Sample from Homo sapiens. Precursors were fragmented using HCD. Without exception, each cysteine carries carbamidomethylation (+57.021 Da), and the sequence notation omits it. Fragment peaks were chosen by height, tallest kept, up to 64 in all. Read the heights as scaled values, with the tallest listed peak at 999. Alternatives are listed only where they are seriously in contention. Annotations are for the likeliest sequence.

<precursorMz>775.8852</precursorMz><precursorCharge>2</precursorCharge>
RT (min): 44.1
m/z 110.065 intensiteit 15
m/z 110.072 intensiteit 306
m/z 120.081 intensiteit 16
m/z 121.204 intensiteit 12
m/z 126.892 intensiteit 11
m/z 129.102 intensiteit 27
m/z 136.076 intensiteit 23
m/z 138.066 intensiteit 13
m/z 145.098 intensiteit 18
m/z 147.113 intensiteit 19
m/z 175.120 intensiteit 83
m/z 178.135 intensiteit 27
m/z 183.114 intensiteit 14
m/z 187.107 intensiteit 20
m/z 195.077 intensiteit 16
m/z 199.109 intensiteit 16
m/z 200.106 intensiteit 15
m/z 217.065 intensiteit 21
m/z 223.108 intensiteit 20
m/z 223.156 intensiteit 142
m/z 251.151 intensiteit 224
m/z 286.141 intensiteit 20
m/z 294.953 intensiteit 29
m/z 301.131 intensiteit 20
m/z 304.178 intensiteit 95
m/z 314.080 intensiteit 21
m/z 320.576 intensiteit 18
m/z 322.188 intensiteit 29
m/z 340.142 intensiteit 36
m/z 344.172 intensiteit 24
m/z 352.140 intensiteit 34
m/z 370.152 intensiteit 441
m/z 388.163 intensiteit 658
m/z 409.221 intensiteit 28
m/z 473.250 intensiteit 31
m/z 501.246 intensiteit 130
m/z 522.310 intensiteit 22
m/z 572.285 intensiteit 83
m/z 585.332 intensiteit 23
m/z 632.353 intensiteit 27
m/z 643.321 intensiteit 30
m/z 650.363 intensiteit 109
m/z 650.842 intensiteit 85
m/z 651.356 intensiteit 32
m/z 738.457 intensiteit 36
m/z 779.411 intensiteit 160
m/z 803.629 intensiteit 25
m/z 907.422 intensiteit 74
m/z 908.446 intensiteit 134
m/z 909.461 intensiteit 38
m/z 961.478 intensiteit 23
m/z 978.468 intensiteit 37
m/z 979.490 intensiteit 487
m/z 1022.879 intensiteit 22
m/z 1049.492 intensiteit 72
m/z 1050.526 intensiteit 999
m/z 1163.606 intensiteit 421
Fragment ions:
m/z 110.072: H immonium
m/z 120.081: F immonium
m/z 136.076: Y immonium
m/z 175.120: y1
m/z 223.108: a2
m/z 223.156: internal HL-CO
m/z 251.151: internal HL
m/z 301.131: internal YH
m/z 304.178: y2-H2O
m/z 322.188: y2
m/z 370.152: b3-H2O
m/z 388.163: b3
m/z 409.221: y3
m/z 473.250: a4
m/z 501.246: b4
m/z 522.310: y4
m/z 572.285: b5
m/z 632.353: y5-H2O
m/z 643.321: b6
m/z 650.363: y5
m/z 650.842: y11++
m/z 779.411: y6
m/z 908.446: y7
m/z 961.478: y8-H2O
m/z 979.490: y8
m/z 1050.526: y9
m/z 1163.606: y10
Top hit: SYHLAAEEQLSFR
Confidence: firm
Other contenders: nothing close
Chemical formula: C69H103N19O22
Monoisotopic mass: 1549.7525 Da
Error: +2.2 ppm
Share of listed intensity explained: 86%
Source protein: T-cell surface glycoprotein CD1e, membrane-associated (CD1E, P15812)
Species: Homo sapiens
Precursor neutral mass: 1549.756 Da
Residues whose order the peaks leave open: S1-Y2